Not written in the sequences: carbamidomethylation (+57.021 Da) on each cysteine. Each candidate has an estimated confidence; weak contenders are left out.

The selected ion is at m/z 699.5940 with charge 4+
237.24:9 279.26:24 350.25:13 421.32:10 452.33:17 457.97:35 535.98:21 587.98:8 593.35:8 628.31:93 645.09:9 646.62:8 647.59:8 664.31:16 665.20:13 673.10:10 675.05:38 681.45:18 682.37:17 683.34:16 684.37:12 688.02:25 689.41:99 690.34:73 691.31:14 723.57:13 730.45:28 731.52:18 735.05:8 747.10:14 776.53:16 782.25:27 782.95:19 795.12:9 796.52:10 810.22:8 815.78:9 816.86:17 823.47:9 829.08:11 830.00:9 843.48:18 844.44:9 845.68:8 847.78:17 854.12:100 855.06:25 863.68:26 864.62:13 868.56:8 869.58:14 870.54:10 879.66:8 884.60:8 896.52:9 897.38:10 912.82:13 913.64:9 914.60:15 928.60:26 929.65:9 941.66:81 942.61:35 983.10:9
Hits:
  VHIKDHPSPQEQAEEVKEFDAAYK - 0.90
Mods: none | Molecular formula: C124H187N33O41 | Mass error: -3.3 ppm | Share of listed intensity explained: 45% | Cleavages seen: 9 of 23 | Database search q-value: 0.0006 | Source protein: Mitochondrial pyruvate carrier (A0A8W8JL13) | Protein positions: 78-101 | Taxon: Magallana gigas | Precursor neutral mass: 2794.347 Da | Order not fixed by the main ion series: V1-H2, K4-D5, P7-S8, P9-Q10, E11-E15, V16-K17, E18-D20, A21-K24
Identified fragments:
b2 237.24
b3 350.25
y4 452.33
b8 2+ 457.97
y9 2+ 535.98
b5 593.35
y16 3+ 628.31
y18 3+ 689.41
b6 730.45
y14 2+ 829.08
y7 843.48
y7 isotope 844.44
y22 3+ 854.12
b15 2+ 863.68
b8-H2O 896.52
b8 914.60
y16 2+ 941.66

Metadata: The sample was obtained from Magallana gigas. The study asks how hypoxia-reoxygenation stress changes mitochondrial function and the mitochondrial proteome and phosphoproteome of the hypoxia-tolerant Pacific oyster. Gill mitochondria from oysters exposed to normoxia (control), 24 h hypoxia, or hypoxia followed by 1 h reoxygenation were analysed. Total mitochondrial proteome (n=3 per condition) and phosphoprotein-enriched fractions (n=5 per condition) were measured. Gill mitochondria isolated; total proteins separated by 1D PAGE and in-gel trypsin digested (LTQ Orbitrap Classic), or phosphoproteins enriched with Pro-Q Diamond, short 1D PAGE cleanup, in-gel digestion, StageTips; C18 nanoLC, data-dependent CID MS/MS on LTQ Orbitrap Velos. Sample conditions: material: gill mitochondria; extract: phosphoprotein-enriched mitochondrial proteins. The peptides come from proteins digested with trypsin. Fragment masses are of low resolution, good to about 0.5 m/z.